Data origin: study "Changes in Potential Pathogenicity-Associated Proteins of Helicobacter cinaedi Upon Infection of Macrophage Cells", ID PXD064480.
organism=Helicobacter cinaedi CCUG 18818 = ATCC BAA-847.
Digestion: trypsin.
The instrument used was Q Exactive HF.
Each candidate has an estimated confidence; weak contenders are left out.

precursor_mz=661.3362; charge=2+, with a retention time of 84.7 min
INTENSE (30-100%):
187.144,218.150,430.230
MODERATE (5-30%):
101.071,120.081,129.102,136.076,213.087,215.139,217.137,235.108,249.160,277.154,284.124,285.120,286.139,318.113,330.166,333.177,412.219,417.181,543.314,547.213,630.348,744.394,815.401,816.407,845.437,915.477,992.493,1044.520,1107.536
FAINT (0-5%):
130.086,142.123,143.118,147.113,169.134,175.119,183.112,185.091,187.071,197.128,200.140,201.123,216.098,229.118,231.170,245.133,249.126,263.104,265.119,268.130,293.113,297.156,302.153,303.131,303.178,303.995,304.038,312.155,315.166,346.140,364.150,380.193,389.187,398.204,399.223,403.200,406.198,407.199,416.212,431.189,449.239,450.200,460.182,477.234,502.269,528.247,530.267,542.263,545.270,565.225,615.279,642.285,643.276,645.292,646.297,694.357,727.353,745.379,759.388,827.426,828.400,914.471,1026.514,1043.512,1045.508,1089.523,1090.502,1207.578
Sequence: TLDFTNSIPDAK
ID confidence: almost certain
Next best: none in contention
Modifications: none
Elemental formula: C58H92N14O21
Calculated monoisotopic mass: 1320.6561 Da
Precursor error: +1.3 ppm
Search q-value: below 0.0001
Observed mass: 1320.658 Da
Assignments: 187.14 [a2], 430.23 [y4], 218.15 [y2], 330.17 [b3], 215.14 [b2], 1107.54 [y10], 845.44 [y8], 235.11 [int DF-CO], 284.12 [int PDA], 630.35 [y6], 412.22 [y4-H2O], 744.39 [y7], 333.18 [y3], 120.08 [imm. F], 543.31 [y5], 213.09 [int PD], 285.12 [int TNS-H2O], 129.10 [y1-H2O], 229.12 [int LD], 263.10 [int DF], 201.12 [y2-NH3], 147.11 [y1], 187.07 [int DA], 130.09 [y1-NH3], 303.13 [int TNS], 200.14 [y2-H2O], 346.14 [int DFT-H2O], 449.24 [a4], 249.13 [int FT], 364.15 [int DFT], 315.17 [y3-H2O], 216.10 [int TN], 312.16 [b3-H2O], 1090.50 [y10-NH3], 197.13 [b2-H2O], 1089.52 [y10-H2O], 477.23 [b4], 185.09 [int PD-CO], 545.27 [y10-H2O++], 450.20 [int FTNS], 416.21 [int TNSI], 827.43 [y8-H2O]